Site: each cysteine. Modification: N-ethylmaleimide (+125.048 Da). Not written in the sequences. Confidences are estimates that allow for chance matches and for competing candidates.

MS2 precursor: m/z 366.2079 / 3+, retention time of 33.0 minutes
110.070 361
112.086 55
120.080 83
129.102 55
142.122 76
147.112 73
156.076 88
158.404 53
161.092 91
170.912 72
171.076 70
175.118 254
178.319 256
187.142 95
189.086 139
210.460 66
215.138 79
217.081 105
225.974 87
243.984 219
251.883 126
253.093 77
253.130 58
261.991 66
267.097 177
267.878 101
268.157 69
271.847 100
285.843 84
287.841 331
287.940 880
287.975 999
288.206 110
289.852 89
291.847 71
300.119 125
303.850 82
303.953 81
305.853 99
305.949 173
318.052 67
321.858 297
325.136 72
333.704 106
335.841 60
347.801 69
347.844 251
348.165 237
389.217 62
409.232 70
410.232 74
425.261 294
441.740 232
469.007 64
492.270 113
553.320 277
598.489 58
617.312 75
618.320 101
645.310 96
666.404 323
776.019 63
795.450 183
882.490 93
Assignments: 110.070: imm H; 666.404: y5; 425.261: y3; 553.320: y4; 175.118: y1; 441.740: y7^2; 795.450: y6; 492.270: y8^2; 288.206: y2; 333.704: y5^2; 187.142: a2; 882.490: y7; 215.138: b2; 389.217: y6-H2O^2; 112.086: imm R-NH3
Plausible peptides:
  ITSELQHLR (prob. 0.99)
Modified residues: none
Elemental formula: C47H81N15O15
Theoretical neutral mass: 1095.6037 Da
Mass error: -1.6 ppm
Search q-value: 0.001

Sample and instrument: Organisms in this study: Yarrowia lipolytica and Rhodotorula toruloides. The sample: strain: IFO0880; material: cells; method: label-free data-dependent acquisition, Orbitrap Fusion Lumos. Digested with trypsin. Dissociation method: HCD.